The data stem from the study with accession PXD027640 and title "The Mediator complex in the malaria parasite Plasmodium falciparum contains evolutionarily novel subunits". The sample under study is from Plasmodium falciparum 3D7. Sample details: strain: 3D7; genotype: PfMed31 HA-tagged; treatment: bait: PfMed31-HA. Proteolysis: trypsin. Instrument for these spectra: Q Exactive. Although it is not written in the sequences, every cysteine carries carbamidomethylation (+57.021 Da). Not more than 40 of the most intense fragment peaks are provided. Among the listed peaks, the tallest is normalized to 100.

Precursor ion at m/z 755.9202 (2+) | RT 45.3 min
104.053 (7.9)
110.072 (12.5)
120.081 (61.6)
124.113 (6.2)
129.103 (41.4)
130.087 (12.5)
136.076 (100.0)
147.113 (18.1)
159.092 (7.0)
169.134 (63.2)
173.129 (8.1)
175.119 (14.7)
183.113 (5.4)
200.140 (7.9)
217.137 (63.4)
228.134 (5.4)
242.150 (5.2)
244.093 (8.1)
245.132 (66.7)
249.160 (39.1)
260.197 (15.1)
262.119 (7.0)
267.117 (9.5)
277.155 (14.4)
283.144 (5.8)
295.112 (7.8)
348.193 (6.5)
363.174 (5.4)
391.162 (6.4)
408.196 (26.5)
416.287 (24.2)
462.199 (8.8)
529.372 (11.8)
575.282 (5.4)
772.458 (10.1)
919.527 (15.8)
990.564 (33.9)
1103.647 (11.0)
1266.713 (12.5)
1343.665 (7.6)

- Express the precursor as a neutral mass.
  1509.826 Da, i.e. (m/z − 1.00728) × 2.

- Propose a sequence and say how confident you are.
  LMYIAFNEIGVLK
ID confidence: 99%

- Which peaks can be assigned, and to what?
  imm(M) 104.053, imm(F) 120.081, y1-H2O+ 129.103, y1-NH3+ 130.087, imm(Y) 136.076, y1+ 147.113, a2+ 217.137, internal-NE 244.093, b2+ 245.132, internal-YI-CO 249.160, y2+ 260.197, internal-FN 262.119, internal-MY-CO 267.117, internal-YI 277.155, internal-MY 295.112, internal-YIA 348.193, internal-FNE 391.162, b3+ 408.196, y4+ 416.287, internal-AFNE 462.199, y5+ 529.372, y7+ 772.458, y8+ 919.527, y9+ 990.564, y10+ 1103.647, y11+ 1266.713

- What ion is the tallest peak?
  Ion: imm(Y). m/z: 136.076. Corresponds to the immonium ion of tyrosine.

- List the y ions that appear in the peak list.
  y1, y2, y4, y5, y7, y8, y9, y10 and y11.

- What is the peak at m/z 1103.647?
  Ion y10+ is the peak at m/z 1103.647: the last 10 residues (IAFNEIGVLK), charge 1+.